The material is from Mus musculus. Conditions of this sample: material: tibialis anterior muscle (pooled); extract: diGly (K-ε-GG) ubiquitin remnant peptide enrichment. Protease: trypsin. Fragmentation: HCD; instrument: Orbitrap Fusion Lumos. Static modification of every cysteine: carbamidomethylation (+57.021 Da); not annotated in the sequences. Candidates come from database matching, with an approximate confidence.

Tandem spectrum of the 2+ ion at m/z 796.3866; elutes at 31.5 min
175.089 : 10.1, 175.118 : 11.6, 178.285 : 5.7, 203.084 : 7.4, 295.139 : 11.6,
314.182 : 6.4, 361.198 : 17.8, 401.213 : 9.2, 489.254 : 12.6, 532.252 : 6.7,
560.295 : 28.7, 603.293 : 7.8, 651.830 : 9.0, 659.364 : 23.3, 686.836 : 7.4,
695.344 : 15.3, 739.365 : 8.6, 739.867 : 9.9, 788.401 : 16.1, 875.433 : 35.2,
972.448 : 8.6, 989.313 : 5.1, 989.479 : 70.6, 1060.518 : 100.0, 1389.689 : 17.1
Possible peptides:
1) AMSK(gg)ANSEVAQWR	high, 99%
Mods: a diglycine remnant of ubiquitin on K4; Elemental formula: C66H106N22O22S; Calculated mass: 1590.7573 Da; Backbone bonds with an ion: 11 of 12; Residues the ladder does not order: A1-M2
Fragment annotation: [(175.089, "a2+"), (175.118, "y1+"), (203.084, "b2+"), (314.182, "int. K(gg)A"), (361.198, "y2+"), (401.213, "int. SK(gg)A"), (489.254, "y3+"), (532.252, "b4+"), (560.295, "y4+"), (603.293, "b5+"), (651.830, "y10++"), (659.364, "y5+"), (686.836, "y11-NH3++"), (695.344, "y11++"), (788.401, "y6+"), (875.433, "y7+"), (972.448, "y8-NH3+"), (989.479, "y8+"), (1060.518, "y9+"), (1389.689, "y11+")]